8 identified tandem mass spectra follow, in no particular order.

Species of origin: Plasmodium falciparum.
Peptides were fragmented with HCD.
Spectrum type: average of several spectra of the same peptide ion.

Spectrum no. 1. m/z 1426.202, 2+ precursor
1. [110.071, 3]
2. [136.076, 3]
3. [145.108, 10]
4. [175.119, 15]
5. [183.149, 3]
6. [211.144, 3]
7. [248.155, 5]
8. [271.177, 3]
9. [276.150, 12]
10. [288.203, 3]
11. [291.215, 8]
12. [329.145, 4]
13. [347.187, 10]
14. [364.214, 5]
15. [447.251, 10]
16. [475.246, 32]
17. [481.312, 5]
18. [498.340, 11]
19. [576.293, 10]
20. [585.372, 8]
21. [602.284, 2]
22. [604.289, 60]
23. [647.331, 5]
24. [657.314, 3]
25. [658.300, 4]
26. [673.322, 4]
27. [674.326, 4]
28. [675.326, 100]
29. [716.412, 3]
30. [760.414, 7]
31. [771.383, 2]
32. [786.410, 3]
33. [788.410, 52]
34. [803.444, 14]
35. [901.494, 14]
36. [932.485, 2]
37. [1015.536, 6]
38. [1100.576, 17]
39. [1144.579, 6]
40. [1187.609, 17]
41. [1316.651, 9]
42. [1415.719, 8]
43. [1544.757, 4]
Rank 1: (itraq4)-MAQEALLNEYEVESPAESMSPILR (99%)
Calculated monoisotopic mass: 2850.3901 Da | Order not shown by the fragments: P15-A16, P21-I22
Assignments:
1. [110.071, 3] ?
2. [136.076, 3] Imm-Y
3. [145.108, 10] whole tag
4. [175.119, 15] y1
5. [183.149, 3] internal-PI-CO
6. [211.144, 3] internal-PI
7. [248.155, 5] a1
8. [271.177, 3] y2-NH3
9. [276.150, 12] b1
10. [288.203, 3] y2
11. [291.215, 8] ?
12. [329.145, 4] internal-AQE
13. [347.187, 10] b2
14. [364.214, 5] ?
15. [447.251, 10] a3
16. [475.246, 32] b3
17. [481.312, 5] y4-NH3
18. [498.340, 11] y4
19. [576.293, 10] a4
20. [585.372, 8] y5
21. [602.284, 2] ?
22. [604.289, 60] b4
23. [647.331, 5] a5
24. [657.314, 3] b5-H2O
25. [658.300, 4] b5-NH3
26. [673.322, 4] ?
27. [674.326, 4] ?
28. [675.326, 100] b5
29. [716.412, 3] y6
30. [760.414, 7] a6
31. [771.383, 2] b6-NH3
32. [786.410, 3] ?
33. [788.410, 52] b6
34. [803.444, 14] y7
35. [901.494, 14] b7
36. [932.485, 2] y8
37. [1015.536, 6] b8
38. [1100.576, 17] y10
39. [1144.579, 6] b9
40. [1187.609, 17] y11
41. [1316.651, 9] y12
42. [1415.719, 8] y13
43. [1544.757, 4] y14

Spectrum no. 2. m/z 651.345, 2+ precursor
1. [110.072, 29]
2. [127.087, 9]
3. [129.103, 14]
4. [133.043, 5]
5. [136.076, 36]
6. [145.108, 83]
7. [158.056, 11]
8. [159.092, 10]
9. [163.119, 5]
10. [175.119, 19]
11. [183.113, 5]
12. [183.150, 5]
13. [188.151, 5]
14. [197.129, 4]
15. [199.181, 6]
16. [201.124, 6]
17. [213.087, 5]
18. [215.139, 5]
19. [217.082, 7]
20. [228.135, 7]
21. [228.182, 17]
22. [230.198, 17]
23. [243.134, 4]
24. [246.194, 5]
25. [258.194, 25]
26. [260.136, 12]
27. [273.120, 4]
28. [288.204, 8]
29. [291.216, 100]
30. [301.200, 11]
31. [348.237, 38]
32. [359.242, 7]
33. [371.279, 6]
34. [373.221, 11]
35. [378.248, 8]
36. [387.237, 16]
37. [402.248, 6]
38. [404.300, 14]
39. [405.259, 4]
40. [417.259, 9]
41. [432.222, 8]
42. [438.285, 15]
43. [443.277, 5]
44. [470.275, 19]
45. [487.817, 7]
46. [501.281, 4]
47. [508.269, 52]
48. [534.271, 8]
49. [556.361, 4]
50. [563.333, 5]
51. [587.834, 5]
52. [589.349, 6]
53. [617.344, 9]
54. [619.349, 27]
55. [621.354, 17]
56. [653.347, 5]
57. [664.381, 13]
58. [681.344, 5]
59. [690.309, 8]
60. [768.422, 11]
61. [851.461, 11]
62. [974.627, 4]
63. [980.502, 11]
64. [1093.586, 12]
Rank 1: (itraq4)-LEM(ox)FIC(cam)GK(itraq4) (99%)
Calculated monoisotopic mass: 1300.6763 Da | Order not shown by the fragments: none
Assignments:
1. [110.072, 29] ?
2. [127.087, 9] ?
3. [129.103, 14] ?
4. [133.043, 5] Imm-C(cam)
5. [136.076, 36] ?
6. [145.108, 83] whole tag
7. [158.056, 11] ?
8. [159.092, 10] ?
9. [163.119, 5] ?
10. [175.119, 19] ?
11. [183.113, 5] ?
12. [183.150, 5] ?
13. [188.151, 5] ?
14. [197.129, 4] ?
15. [199.181, 6] ?
16. [201.124, 6] ?
17. [213.087, 5] ?
18. [215.139, 5] ?
19. [217.082, 7] ?
20. [228.135, 7] ?
21. [228.182, 17] ?
22. [230.198, 17] a1
23. [243.134, 4] ?
24. [246.194, 5] ?
25. [258.194, 25] b1
26. [260.136, 12] ?
27. [273.120, 4] ?
28. [288.204, 8] ?
29. [291.216, 100] y1
30. [301.200, 11] ?
31. [348.237, 38] y2
32. [359.242, 7] a2
33. [371.279, 6] ?
34. [373.221, 11] ?
35. [378.248, 8] ?
36. [387.237, 16] b2
37. [402.248, 6] ?
38. [404.300, 14] ?
39. [405.259, 4] ?
40. [417.259, 9] ?
41. [432.222, 8] ?
42. [438.285, 15] ?
43. [443.277, 5] ?
44. [470.275, 19] b3-CH4SO
45. [487.817, 7] ?
46. [501.281, 4] ?
47. [508.269, 52] y3
48. [534.271, 8] b3
49. [556.361, 4] ?
50. [563.333, 5] ?
51. [587.834, 5] ?
52. [589.349, 6] ?
53. [617.344, 9] b4-CH4SO
54. [619.349, 27] precursor-CH4SO(2+)
55. [621.354, 17] y4
56. [653.347, 5] a4
57. [664.381, 13] ?
58. [681.344, 5] b4
59. [690.309, 8] ?
60. [768.422, 11] y5
61. [851.461, 11] y6-CH4SO
62. [974.627, 4] ?
63. [980.502, 11] y7-CH4SO
64. [1093.586, 12] ?

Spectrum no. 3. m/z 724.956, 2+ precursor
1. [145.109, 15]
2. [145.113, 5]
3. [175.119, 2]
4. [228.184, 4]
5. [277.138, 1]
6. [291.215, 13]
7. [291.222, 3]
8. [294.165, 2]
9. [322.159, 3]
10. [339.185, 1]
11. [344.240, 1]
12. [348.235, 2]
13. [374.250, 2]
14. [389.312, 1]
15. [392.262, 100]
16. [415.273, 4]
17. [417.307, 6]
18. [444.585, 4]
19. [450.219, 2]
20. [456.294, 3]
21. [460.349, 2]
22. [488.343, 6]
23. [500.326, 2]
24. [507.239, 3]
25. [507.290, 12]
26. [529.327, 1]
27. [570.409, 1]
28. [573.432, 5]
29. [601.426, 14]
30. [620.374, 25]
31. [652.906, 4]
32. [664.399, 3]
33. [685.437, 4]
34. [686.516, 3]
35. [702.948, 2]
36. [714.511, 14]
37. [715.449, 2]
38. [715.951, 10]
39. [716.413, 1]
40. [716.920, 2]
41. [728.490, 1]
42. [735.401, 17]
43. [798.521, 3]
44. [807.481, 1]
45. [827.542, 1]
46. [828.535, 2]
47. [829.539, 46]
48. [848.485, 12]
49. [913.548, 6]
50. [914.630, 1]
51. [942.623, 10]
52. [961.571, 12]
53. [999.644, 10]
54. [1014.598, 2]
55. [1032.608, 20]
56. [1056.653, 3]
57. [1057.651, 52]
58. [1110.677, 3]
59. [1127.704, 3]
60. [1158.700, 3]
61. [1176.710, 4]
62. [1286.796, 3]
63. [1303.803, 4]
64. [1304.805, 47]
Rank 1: (itraq4)-K(itraq4)ALIDIDTK(itraq4) (99%)
Calculated monoisotopic mass: 1447.8975 Da | Order not shown by the fragments: none
Assignments:
1. [145.109, 15] whole tag
2. [145.113, 5] ?
3. [175.119, 2] ?
4. [228.184, 4] ?
5. [277.138, 1] ?
6. [291.215, 13] y1
7. [291.222, 3] ?
8. [294.165, 2] ?
9. [322.159, 3] ?
10. [339.185, 1] ?
11. [344.240, 1] ?
12. [348.235, 2] ?
13. [374.250, 2] y2-H2O
14. [389.312, 1] a1
15. [392.262, 100] y2
16. [415.273, 4] b5(2+)
17. [417.307, 6] b1
18. [444.585, 4] ?
19. [450.219, 2] ?
20. [456.294, 3] ?
21. [460.349, 2] a2
22. [488.343, 6] b2
23. [500.326, 2] ?
24. [507.239, 3] ?
25. [507.290, 12] y3
26. [529.327, 1] b7(2+)
27. [570.409, 1] ?
28. [573.432, 5] a3
29. [601.426, 14] b3
30. [620.374, 25] y4
31. [652.906, 4] ?
32. [664.399, 3] ?
33. [685.437, 4] ?
34. [686.516, 3] a4
35. [702.948, 2] ?
36. [714.511, 14] b4
37. [715.449, 2] ?
38. [715.951, 10] precursor-H2O(2+)
39. [716.413, 1] ?
40. [716.920, 2] ?
41. [728.490, 1] ?
42. [735.401, 17] y5
43. [798.521, 3] ?
44. [807.481, 1] ?
45. [827.542, 1] ?
46. [828.535, 2] ?
47. [829.539, 46] b5
48. [848.485, 12] y6
49. [913.548, 6] ?
50. [914.630, 1] a6
51. [942.623, 10] b6
52. [961.571, 12] y7
53. [999.644, 10] ?
54. [1014.598, 2] y8-H2O
55. [1032.608, 20] y8
56. [1056.653, 3] ?
57. [1057.651, 52] b7
58. [1110.677, 3] ?
59. [1127.704, 3] ?
60. [1158.700, 3] b8
61. [1176.710, 4] ?
62. [1286.796, 3] ?
63. [1303.803, 4] ?
64. [1304.805, 47] ?

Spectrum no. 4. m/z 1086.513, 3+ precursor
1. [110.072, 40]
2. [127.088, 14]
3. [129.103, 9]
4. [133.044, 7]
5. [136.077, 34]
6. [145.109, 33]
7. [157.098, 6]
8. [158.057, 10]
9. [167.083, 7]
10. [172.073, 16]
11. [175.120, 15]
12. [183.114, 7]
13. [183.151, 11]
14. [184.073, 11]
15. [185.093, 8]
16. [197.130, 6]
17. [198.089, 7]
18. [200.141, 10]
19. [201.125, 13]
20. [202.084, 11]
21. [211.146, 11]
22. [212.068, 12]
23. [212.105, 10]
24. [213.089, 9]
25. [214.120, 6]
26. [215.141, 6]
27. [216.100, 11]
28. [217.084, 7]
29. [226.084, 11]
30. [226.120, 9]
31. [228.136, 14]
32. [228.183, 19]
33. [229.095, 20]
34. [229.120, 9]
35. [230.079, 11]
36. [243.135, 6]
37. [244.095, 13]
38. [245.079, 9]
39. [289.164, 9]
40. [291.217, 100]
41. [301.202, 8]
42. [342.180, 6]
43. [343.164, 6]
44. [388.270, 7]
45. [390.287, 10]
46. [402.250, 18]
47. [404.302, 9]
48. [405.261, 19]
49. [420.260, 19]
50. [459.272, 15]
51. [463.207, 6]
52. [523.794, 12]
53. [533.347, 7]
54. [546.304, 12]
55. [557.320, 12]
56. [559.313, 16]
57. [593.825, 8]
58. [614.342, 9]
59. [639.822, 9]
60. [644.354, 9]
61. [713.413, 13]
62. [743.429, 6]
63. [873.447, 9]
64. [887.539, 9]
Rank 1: (itraq4)-K(itraq4)SNALDEAC(cam)LELS(ph)EEVENDVSHEK(itraq4) (90%)
Calculated monoisotopic mass: 3256.5172 Da | Order not shown by the fragments: K1-D6, C9-D19
Assignments:
1. [110.072, 40] Imm-H
2. [127.088, 14] ?
3. [129.103, 9] ?
4. [133.044, 7] Imm-C(cam)
5. [136.077, 34] ?
6. [145.109, 33] whole tag
7. [157.098, 6] ?
8. [158.057, 10] ?
9. [167.083, 7] ?
10. [172.073, 16] ?
11. [175.120, 15] ?
12. [183.114, 7] ?
13. [183.151, 11] ?
14. [184.073, 11] ?
15. [185.093, 8] ?
16. [197.130, 6] ?
17. [198.089, 7] ?
18. [200.141, 10] ?
19. [201.125, 13] ?
20. [202.084, 11] ?
21. [211.146, 11] ?
22. [212.068, 12] ?
23. [212.105, 10] ?
24. [213.089, 9] ?
25. [214.120, 6] ?
26. [215.141, 6] ?
27. [216.100, 11] ?
28. [217.084, 7] ?
29. [226.084, 11] ?
30. [226.120, 9] ?
31. [228.136, 14] ?
32. [228.183, 19] ?
33. [229.095, 20] ?
34. [229.120, 9] ?
35. [230.079, 11] ?
36. [243.135, 6] ?
37. [244.095, 13] ?
38. [245.079, 9] ?
39. [289.164, 9] ?
40. [291.217, 100] y1
41. [301.202, 8] ?
42. [342.180, 6] ?
43. [343.164, 6] internal-VEN
44. [388.270, 7] ?
45. [390.287, 10] ?
46. [402.250, 18] y2-H2O
47. [404.302, 9] ?
48. [405.261, 19] ?
49. [420.260, 19] y2
50. [459.272, 15] b6(2+)
51. [463.207, 6] ?
52. [523.794, 12] b7(2+)
53. [533.347, 7] ?
54. [546.304, 12] ?
55. [557.320, 12] y3
56. [559.313, 16] b8(2+)
57. [593.825, 8] ?
58. [614.342, 9] ?
59. [639.822, 9] ?
60. [644.354, 9] y4
61. [713.413, 13] ?
62. [743.429, 6] y5
63. [873.447, 9] ?
64. [887.539, 9] ?

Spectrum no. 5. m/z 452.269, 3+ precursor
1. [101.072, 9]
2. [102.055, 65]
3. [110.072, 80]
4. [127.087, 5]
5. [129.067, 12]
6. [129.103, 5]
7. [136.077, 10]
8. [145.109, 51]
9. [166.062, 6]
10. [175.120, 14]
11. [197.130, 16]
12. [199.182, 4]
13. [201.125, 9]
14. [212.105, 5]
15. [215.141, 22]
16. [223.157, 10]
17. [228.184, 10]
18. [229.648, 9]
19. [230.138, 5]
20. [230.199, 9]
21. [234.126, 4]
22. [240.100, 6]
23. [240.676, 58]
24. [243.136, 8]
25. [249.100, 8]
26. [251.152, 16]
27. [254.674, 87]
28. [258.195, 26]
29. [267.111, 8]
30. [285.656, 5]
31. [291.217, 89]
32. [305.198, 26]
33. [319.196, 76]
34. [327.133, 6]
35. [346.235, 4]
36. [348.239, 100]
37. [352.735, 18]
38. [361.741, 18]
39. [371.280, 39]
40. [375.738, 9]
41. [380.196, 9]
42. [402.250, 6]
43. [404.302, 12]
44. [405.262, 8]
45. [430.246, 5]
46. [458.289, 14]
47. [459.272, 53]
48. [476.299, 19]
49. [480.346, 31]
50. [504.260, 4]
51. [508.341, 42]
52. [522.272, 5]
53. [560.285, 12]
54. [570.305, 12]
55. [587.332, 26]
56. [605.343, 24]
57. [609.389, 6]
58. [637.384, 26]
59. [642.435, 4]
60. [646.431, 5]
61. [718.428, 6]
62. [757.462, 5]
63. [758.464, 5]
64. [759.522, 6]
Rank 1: (itraq4)-ILHEIEQGK(itraq4) (99%)
Calculated monoisotopic mass: 1353.7860 Da | Order not shown by the fragments: none
Assignments:
1. [101.072, 9] Imm-Q
2. [102.055, 65] Imm-E
3. [110.072, 80] Imm-H
4. [127.087, 5] ?
5. [129.067, 12] ?
6. [129.103, 5] ?
7. [136.077, 10] ?
8. [145.109, 51] whole tag
9. [166.062, 6] ?
10. [175.120, 14] ?
11. [197.130, 16] ?
12. [199.182, 4] ?
13. [201.125, 9] ?
14. [212.105, 5] ?
15. [215.141, 22] internal-EI-CO
16. [223.157, 10] internal-LH-CO
17. [228.184, 10] ?
18. [229.648, 9] ?
19. [230.138, 5] y3-NH3(2+)
20. [230.199, 9] a1
21. [234.126, 4] ?
22. [240.100, 6] ?
23. [240.676, 58] ?
24. [243.136, 8] internal-EI
25. [249.100, 8] internal-HE-H2O
26. [251.152, 16] internal-LH
27. [254.674, 87] b3(2+)
28. [258.195, 26] b1
29. [267.111, 8] internal-HE
30. [285.656, 5] ?
31. [291.217, 89] y1
32. [305.198, 26] ?
33. [319.196, 76] b4(2+)
34. [327.133, 6] ?
35. [346.235, 4] ?
36. [348.239, 100] y2
37. [352.735, 18] ?
38. [361.741, 18] ?
39. [371.280, 39] b2
40. [375.738, 9] b5(2+)
41. [380.196, 9] internal-LHE
42. [402.250, 6] ?
43. [404.302, 12] ?
44. [405.262, 8] ?
45. [430.246, 5] ?
46. [458.289, 14] y3-H2O
47. [459.272, 53] y3-NH3
48. [476.299, 19] y3
49. [480.346, 31] a3
50. [504.260, 4] ?
51. [508.341, 42] b3
52. [522.272, 5] ?
53. [560.285, 12] ?
54. [570.305, 12] ?
55. [587.332, 26] y4-H2O
56. [605.343, 24] y4
57. [609.389, 6] a4
58. [637.384, 26] b4
59. [642.435, 4] ?
60. [646.431, 5] ?
61. [718.428, 6] y5
62. [757.462, 5] ?
63. [758.464, 5] ?
64. [759.522, 6] ?

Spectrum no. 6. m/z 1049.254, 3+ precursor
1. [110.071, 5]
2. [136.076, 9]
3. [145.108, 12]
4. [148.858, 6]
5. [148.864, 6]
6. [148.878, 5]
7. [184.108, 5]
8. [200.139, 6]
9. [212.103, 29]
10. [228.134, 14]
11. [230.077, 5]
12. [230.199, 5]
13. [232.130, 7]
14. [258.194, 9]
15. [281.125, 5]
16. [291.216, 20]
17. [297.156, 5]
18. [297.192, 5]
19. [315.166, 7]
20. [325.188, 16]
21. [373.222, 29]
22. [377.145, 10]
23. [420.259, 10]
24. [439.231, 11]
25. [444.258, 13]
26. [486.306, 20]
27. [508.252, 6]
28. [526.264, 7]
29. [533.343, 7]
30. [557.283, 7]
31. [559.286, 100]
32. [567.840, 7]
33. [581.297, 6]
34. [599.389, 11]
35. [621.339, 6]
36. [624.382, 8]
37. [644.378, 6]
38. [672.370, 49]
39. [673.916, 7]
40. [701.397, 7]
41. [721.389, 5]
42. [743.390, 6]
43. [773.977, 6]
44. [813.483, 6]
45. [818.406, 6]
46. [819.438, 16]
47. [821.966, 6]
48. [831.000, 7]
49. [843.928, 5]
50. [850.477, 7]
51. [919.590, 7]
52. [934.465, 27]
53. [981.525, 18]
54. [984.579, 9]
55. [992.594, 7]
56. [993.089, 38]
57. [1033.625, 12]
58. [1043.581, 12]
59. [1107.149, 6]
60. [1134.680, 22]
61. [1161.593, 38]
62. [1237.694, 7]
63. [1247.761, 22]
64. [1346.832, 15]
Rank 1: (itraq4)-IDADIFDNLPNLNSLVLTNNK(itraq4)LEK(itraq4) (99%)
Calculated monoisotopic mass: 3144.7396 Da | Order not shown by the fragments: N8-L9, P10-L12, S14-L15, N20-K21
Assignments:
1. [110.071, 5] ?
2. [136.076, 9] ?
3. [145.108, 12] whole tag
4. [148.858, 6] ?
5. [148.864, 6] ?
6. [148.878, 5] ?
7. [184.108, 5] internal-PN-CO
8. [200.139, 6] internal-NL-CO
9. [212.103, 29] internal-PN
10. [228.134, 14] internal-NL
11. [230.077, 5] internal-DN
12. [230.199, 5] a1
13. [232.130, 7] ?
14. [258.194, 9] b1
15. [281.125, 5] ?
16. [291.216, 20] y1
17. [297.156, 5] internal-LNS-H2O
18. [297.192, 5] ?
19. [315.166, 7] internal-LNS
20. [325.188, 16] internal-NLP
21. [373.222, 29] b2
22. [377.145, 10] internal-FDN
23. [420.259, 10] y2
24. [439.231, 11] internal-NLPN
25. [444.258, 13] b3
26. [486.306, 20] ?
27. [508.252, 6] ?
28. [526.264, 7] internal-PNLNS
29. [533.343, 7] y3
30. [557.283, 7] ?
31. [559.286, 100] b4
32. [567.840, 7] y7(2+)
33. [581.297, 6] ?
34. [599.389, 11] ?
35. [621.339, 6] ?
36. [624.382, 8] y8(2+)
37. [644.378, 6] a5
38. [672.370, 49] b5
39. [673.916, 7] y9(2+)
40. [701.397, 7] ?
41. [721.389, 5] ?
42. [743.390, 6] ?
43. [773.977, 6] y11(2+)
44. [813.483, 6] ?
45. [818.406, 6] ?
46. [819.438, 16] b6
47. [821.966, 6] ?
48. [831.000, 7] y12(2+)
49. [843.928, 5] ?
50. [850.477, 7] ?
51. [919.590, 7] y5
52. [934.465, 27] b7
53. [981.525, 18] ?
54. [984.579, 9] y15-NH3(2+)
55. [992.594, 7] ?
56. [993.089, 38] y15(2+)
57. [1033.625, 12] y6
58. [1043.581, 12] precursor-NH3(3+)
59. [1107.149, 6] ?
60. [1134.680, 22] y7
61. [1161.593, 38] b9
62. [1237.694, 7] y19(2+)
63. [1247.761, 22] y8
64. [1346.832, 15] y9

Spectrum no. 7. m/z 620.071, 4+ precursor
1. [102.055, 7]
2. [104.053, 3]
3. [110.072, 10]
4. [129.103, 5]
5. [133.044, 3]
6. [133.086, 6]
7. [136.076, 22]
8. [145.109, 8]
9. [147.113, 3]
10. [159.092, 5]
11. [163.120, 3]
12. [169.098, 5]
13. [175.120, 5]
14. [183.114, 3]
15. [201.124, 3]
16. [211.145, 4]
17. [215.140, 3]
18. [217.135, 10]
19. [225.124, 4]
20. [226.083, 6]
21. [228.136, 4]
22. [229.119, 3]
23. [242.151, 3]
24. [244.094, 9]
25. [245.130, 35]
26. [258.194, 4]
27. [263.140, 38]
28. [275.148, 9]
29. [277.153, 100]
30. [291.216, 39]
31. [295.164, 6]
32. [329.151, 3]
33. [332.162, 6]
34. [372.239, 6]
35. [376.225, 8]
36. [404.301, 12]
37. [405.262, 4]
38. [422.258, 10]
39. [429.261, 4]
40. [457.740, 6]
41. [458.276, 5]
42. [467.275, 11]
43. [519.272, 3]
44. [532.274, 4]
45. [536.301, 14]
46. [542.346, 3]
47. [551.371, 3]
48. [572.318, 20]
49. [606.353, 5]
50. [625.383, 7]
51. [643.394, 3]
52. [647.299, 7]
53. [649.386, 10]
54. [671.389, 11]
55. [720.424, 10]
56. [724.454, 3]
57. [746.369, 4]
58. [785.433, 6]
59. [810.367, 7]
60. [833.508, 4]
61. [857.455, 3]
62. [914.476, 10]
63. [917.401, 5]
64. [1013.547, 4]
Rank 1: (itraq4)-LAENVNEVMEQNELALNMK(itraq4) (99%)
Calculated monoisotopic mass: 2476.2545 Da | Order not shown by the fragments: A2-E3, M9-E13
Assignments:
1. [102.055, 7] Imm-E
2. [104.053, 3] Imm-M
3. [110.072, 10] ?
4. [129.103, 5] ?
5. [133.044, 3] ?
6. [133.086, 6] ?
7. [136.076, 22] ?
8. [145.109, 8] whole tag
9. [147.113, 3] ?
10. [159.092, 5] ?
11. [163.120, 3] ?
12. [169.098, 5] ?
13. [175.120, 5] ?
14. [183.114, 3] ?
15. [201.124, 3] ?
16. [211.145, 4] ?
17. [215.140, 3] ?
18. [217.135, 10] ?
19. [225.124, 4] ?
20. [226.083, 6] ?
21. [228.136, 4] ?
22. [229.119, 3] ?
23. [242.151, 3] ?
24. [244.094, 9] ?
25. [245.130, 35] ?
26. [258.194, 4] b1
27. [263.140, 38] ?
28. [275.148, 9] ?
29. [277.153, 100] ?
30. [291.216, 39] y1
31. [295.164, 6] ?
32. [329.151, 3] ?
33. [332.162, 6] ?
34. [372.239, 6] ?
35. [376.225, 8] ?
36. [404.301, 12] ?
37. [405.262, 4] ?
38. [422.258, 10] y2
39. [429.261, 4] ?
40. [457.740, 6] ?
41. [458.276, 5] b3
42. [467.275, 11] ?
43. [519.272, 3] y3-NH3
44. [532.274, 4] ?
45. [536.301, 14] y3
46. [542.346, 3] ?
47. [551.371, 3] ?
48. [572.318, 20] b4
49. [606.353, 5] ?
50. [625.383, 7] ?
51. [643.394, 3] a5
52. [647.299, 7] ?
53. [649.386, 10] y4
54. [671.389, 11] b5
55. [720.424, 10] y5
56. [724.454, 3] ?
57. [746.369, 4] ?
58. [785.433, 6] b6
59. [810.367, 7] ?
60. [833.508, 4] y6
61. [857.455, 3] ?
62. [914.476, 10] b7
63. [917.401, 5] ?
64. [1013.547, 4] b8

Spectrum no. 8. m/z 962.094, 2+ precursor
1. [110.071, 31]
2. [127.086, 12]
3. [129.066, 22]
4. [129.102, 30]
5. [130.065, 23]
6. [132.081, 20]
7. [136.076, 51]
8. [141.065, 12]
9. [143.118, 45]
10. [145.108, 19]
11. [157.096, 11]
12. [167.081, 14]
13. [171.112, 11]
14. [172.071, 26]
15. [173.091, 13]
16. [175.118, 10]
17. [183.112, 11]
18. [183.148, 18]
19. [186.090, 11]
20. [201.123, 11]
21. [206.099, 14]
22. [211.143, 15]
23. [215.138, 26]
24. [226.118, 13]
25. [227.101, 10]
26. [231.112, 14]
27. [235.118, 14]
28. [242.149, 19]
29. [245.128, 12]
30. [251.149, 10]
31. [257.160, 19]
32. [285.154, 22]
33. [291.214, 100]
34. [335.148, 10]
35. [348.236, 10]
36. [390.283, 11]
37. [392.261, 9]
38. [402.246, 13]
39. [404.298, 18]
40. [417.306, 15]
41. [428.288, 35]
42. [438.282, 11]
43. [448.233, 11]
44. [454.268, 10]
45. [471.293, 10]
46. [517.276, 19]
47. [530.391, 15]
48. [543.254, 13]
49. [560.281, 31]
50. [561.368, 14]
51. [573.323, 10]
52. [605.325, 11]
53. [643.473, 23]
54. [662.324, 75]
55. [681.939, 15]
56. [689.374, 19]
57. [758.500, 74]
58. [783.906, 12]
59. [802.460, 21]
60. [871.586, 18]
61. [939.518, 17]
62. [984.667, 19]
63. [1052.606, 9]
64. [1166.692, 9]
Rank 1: (itraq4)-K(itraq4)LLDLLHLQLIC(cam)R (99%)
Calculated monoisotopic mass: 1922.1743 Da | Order not shown by the fragments: none
Assignments:
1. [110.071, 31] Imm-H
2. [127.086, 12] ?
3. [129.066, 22] ?
4. [129.102, 30] ?
5. [130.065, 23] ?
6. [132.081, 20] ?
7. [136.076, 51] ?
8. [141.065, 12] ?
9. [143.118, 45] ?
10. [145.108, 19] whole tag
11. [157.096, 11] ?
12. [167.081, 14] ?
13. [171.112, 11] ?
14. [172.071, 26] ?
15. [173.091, 13] ?
16. [175.118, 10] y1
17. [183.112, 11] ?
18. [183.148, 18] ?
19. [186.090, 11] ?
20. [201.123, 11] ?
21. [206.099, 14] ?
22. [211.143, 15] ?
23. [215.138, 26] ?
24. [226.118, 13] ?
25. [227.101, 10] ?
26. [231.112, 14] ?
27. [235.118, 14] ?
28. [242.149, 19] ?
29. [245.128, 12] ?
30. [251.149, 10] ?
31. [257.160, 19] ?
32. [285.154, 22] ?
33. [291.214, 100] ?
34. [335.148, 10] y2
35. [348.236, 10] ?
36. [390.283, 11] ?
37. [392.261, 9] ?
38. [402.246, 13] ?
39. [404.298, 18] ?
40. [417.306, 15] b1
41. [428.288, 35] ?
42. [438.282, 11] ?
43. [448.233, 11] y3
44. [454.268, 10] ?
45. [471.293, 10] ?
46. [517.276, 19] ?
47. [530.391, 15] b2
48. [543.254, 13] ?
49. [560.281, 31] ?
50. [561.368, 14] b7(2+)
51. [573.323, 10] ?
52. [605.325, 11] ?
53. [643.473, 23] b3
54. [662.324, 75] ?
55. [681.939, 15] b9(2+)
56. [689.374, 19] y5
57. [758.500, 74] b4
58. [783.906, 12] ?
59. [802.460, 21] y6
60. [871.586, 18] b5
61. [939.518, 17] y7
62. [984.667, 19] b6
63. [1052.606, 9] y8
64. [1166.692, 9] ?